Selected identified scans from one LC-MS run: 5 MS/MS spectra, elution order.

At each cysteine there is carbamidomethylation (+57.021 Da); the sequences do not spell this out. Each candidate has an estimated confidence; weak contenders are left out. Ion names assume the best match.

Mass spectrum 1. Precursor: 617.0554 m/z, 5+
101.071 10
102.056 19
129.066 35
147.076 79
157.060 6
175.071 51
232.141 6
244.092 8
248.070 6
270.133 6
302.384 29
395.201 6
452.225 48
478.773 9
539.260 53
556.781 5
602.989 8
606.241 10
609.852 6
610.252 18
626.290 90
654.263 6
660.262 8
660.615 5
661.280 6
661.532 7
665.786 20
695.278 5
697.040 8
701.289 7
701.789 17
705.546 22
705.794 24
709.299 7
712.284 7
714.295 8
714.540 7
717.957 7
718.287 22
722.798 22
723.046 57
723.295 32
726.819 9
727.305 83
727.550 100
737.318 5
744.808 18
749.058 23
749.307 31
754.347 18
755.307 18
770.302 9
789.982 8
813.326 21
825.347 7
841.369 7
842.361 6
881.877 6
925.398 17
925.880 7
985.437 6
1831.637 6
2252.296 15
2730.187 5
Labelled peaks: 232.141 = y2; 395.201 = y3; 452.225 = y4; 539.260 = y5; 270.133 = y5++; 626.290 = y6; 754.347 = y7; 841.369 = y8; 985.437 = y10; 881.877 = y18++; 925.398 = y19++; 825.347 = y26+++; 175.071 = b2; 718.287 = b23+++; 737.318 = y7-NH3; 157.060 = b2-H2O; 244.092 = b3-H2O; 147.076 = a2; 101.071 = imm Q
Candidate peptides:
* SSSCGQHGASSGQSSSHGQHGSGSSQSSGYGR with an M+1 precursor: 0.90
Theoretical neutral mass: 3079.2419 Da

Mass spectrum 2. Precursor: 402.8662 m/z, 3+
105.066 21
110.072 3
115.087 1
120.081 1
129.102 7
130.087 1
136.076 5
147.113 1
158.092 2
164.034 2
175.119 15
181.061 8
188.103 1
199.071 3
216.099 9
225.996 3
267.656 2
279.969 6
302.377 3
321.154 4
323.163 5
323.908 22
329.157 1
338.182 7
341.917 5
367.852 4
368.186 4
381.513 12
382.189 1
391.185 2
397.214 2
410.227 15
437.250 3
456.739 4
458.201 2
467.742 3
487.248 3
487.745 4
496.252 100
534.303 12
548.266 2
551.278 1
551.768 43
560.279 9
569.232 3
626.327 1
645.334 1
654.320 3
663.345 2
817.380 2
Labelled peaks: 175.119 = y1; 338.182 = y2; 437.250 = y3; 534.303 = y4; 267.656 = y4++; 663.345 = y5; 410.227 = y6++; 467.742 = y7++; 496.252 = y8++; 560.279 = y9++; 216.099 = b2; 158.092 = y1-NH3; 321.154 = y2-NH3; 645.334 = y5-H2O; 487.248 = y8-H2O++; 551.278 = y9-H2O++; 551.768 = y9-NH3++; 199.071 = b2-NH3; 188.103 = a2; 329.157 = GDR internal; 458.201 = GDRE internal; 136.076 = imm Y; 487.745 = y8-H2O++ isotope
Candidate peptides:
* SQGDREPVYR: 0.99
Theoretical neutral mass: 1205.5789 Da

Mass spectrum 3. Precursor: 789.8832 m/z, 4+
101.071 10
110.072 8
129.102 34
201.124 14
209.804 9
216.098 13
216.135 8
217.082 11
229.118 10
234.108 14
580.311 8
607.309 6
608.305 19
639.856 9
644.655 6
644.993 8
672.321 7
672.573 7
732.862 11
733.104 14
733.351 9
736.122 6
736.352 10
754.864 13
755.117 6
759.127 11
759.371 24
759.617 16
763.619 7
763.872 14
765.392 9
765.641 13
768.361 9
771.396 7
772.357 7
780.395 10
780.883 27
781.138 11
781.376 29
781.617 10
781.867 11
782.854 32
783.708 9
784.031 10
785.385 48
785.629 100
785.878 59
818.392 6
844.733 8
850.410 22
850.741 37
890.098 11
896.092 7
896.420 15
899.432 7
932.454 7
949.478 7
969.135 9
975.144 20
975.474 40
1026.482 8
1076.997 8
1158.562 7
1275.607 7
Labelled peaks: 234.108 = y2; 607.309 = y6; 736.352 = y7; 782.854 = y14++; 1026.482 = y19++; 1076.997 = y20++; 850.410 = y23+++; 896.092 = y24+++; 229.118 = b2; 608.305 = b5; 732.862 = b13++; 1275.607 = b22++; 850.741 = b22+++; 932.454 = b25+++; 975.144 = b26+++; 216.098 = y2-H2O; 217.082 = y2-NH3; 201.124 = a2; 580.311 = a5; 785.385 = precursor-H2O++++; 785.629 = precursor-NH3++++; 216.135 = SK internal; 101.071 = imm Q; 110.072 = imm H; 785.878 = precursor-NH3++++ isotope; 896.420 = y24+++ isotope; 975.474 = b26+++ isotope
Candidate peptides:
* EVLEHPWITANSSKPSNCQNKESASKQS: 0.90
Theoretical neutral mass: 3155.4942 Da

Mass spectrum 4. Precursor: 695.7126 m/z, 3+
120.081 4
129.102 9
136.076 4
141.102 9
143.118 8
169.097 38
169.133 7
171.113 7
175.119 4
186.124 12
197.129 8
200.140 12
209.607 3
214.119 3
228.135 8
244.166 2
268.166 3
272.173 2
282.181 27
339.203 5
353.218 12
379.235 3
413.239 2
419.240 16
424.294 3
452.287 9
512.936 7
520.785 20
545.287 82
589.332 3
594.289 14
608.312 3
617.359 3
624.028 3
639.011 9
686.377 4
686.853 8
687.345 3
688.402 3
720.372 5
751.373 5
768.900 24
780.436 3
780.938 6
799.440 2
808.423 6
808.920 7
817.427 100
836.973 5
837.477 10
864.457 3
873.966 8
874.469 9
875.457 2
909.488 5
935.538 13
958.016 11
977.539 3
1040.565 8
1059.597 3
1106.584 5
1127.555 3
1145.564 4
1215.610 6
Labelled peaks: 175.119 = y1; 272.173 = y2; 419.240 = y3; 1040.565 = y9; 520.785 = y9++; 720.372 = y14++; 768.900 = y15++; 817.427 = y16++; 873.966 = y17++; 909.488 = y18++; 958.016 = y19++; 639.011 = y19+++; 171.113 = b2; 268.166 = b3; 339.203 = b4; 452.287 = b5; 808.423 = y16-H2O++; 808.920 = y16-NH3++; 143.118 = a2; 424.294 = a5; 228.135 = GAV internal; 282.181 = PAL internal; 379.235 = PALP internal; 120.081 = imm F; 874.469 = y17++ isotope
Candidate peptides:
* AVPALPPGAVGDGPPRVDFPR: 0.99
Theoretical neutral mass: 2084.1167 Da

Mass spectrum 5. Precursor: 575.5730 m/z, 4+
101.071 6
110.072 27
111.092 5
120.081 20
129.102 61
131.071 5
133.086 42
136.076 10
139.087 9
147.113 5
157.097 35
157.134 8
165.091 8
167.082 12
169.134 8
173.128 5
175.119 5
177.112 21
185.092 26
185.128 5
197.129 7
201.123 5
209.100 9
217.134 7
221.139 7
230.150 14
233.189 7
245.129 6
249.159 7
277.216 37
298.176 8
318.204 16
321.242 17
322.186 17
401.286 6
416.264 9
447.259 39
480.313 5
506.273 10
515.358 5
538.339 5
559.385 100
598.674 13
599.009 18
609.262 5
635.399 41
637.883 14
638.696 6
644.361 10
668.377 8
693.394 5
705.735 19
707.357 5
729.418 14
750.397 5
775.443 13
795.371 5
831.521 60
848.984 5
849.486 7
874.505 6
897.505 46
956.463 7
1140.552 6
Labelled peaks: 401.286 = y3; 635.399 = y5; 318.204 = y5++; 831.521 = y7; 416.264 = y7++; 480.313 = y8++; 637.883 = y11++; 775.443 = y13++; 848.984 = y14++; 897.505 = y15++; 598.674 = y15+++; 644.361 = y16+++; 705.735 = y18+++; 729.418 = y19+++; 185.092 = b2; 298.176 = b3; 506.273 = b5; 750.397 = b7; 1140.552 = b10; 693.394 = y12-NH3++; 167.082 = b2-H2O; 157.097 = a2; 157.134 = AL-CO internal; 169.134 = PV-CO internal; 173.128 = VT-CO internal; 185.128 = AL internal; 197.129 = PV internal; 201.123 = VT internal; 217.134 = PF-CO internal; 230.150 = TK internal; 245.129 = PF internal; 322.186 = LAH internal; 101.071 = imm Q; 110.072 = imm H; 120.081 = imm F; 599.009 = y15+++ isotope; 849.486 = y14++ isotope
Candidate peptides:
* [Acetyl]-AALAHPFFQDVTKPVPHLRL: 0.99
Theoretical neutral mass: 2298.2637 Da

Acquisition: The material is from Homo sapiens. Sample details: material: cultured breast cancer cells. The spectra were recorded with HCD fragmentation.